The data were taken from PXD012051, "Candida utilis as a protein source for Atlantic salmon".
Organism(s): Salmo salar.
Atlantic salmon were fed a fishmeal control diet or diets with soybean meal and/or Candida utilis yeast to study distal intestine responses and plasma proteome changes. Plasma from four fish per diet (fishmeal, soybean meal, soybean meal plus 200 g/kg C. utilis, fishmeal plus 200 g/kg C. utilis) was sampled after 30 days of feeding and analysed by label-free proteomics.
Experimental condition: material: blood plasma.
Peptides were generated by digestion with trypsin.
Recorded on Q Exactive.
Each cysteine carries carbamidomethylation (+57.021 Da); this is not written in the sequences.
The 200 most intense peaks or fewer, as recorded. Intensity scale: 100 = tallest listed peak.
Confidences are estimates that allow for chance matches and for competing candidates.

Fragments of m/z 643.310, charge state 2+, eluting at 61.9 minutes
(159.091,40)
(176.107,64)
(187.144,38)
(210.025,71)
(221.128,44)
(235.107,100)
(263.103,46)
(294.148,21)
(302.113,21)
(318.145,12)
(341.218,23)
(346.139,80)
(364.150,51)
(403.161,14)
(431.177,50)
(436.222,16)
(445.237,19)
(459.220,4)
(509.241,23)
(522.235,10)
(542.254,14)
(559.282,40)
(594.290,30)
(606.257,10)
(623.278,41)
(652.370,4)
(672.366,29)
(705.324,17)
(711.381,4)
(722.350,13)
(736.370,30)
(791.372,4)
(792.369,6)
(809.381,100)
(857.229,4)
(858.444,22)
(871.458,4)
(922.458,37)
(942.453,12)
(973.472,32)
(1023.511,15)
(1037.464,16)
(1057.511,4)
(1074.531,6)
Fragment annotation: 436.222 y4, 594.290 y6, 722.350 y7, 809.381 y8, 922.458 y9, 1023.511 y10, 263.103 b2, 364.150 b3, 705.324 y7-NH3, 791.372 y8-H2O, 346.139 b3-H2O, 459.220 b4-H2O, 235.107 a2
First choice: DFTISQGTSMAK 99%
Chemical formula: C54H88N14O20S
Theoretical neutral mass: 1284.6020 Da
Bond coverage: 6 of 11
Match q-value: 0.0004
Source protein: Olfactomedin-like protein 3A (olfml3b, A0A1S3LAK8)
Location: 183-194
Organism: Salmo salar
Stretches of unproven order: D1-F2, G7-T8, S9-K12